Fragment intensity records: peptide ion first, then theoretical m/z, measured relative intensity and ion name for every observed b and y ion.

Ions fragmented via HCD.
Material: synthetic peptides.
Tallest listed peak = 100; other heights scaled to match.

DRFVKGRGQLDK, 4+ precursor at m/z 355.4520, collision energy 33
147.113[39] [y1]  262.140[23] [y2]
272.135[100] [b2]  301.179[2] [y8+++]
306.175[2] [b8+++]  348.861[11] [b9+++]
352.198[4] [b6++]  383.224[1] [y10+++]
386.556[7] [b10+++]  387.217[97] [y7++]
419.204[100] [b3]  424.898[23] [b11+++]
430.248[4] [b7++]  435.258[2] [y11+++]
451.264[54] [y8++]  458.759[12] [b8++]
500.799[5] [y9++]  518.272[31] [b4]
522.789[52] [b9++]  560.304[5] [y5]
579.331[9] [b10++]  636.844[3] [b11++]
773.426[11] [y7]

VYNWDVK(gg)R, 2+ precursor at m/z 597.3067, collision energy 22
175.119[11] [y1]  263.139[42] [b2]
377.182[26] [b3]  417.257[11] [y2]
466.241[58] [y6++]  516.325[15] [y3]
547.773[39] [y7++]  563.261[7] [b4]
631.352[45] [y4]  817.432[46] [y5]
931.474[100] [y6]  1019.495[7] [b7]
1094.538[10] [y7]

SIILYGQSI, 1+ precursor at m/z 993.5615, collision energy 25
201.123[14] [b2]  219.134[3] [y2]
314.207[92] [b3]  347.193[12] [y3]
404.214[11] [y4]  427.292[100] [b4]
567.277[58] [y5]  590.355[41] [b5]
647.376[17] [b6]  680.361[37] [y6]
775.435[24] [b7]  793.445[17] [y7]
862.467[26] [b8]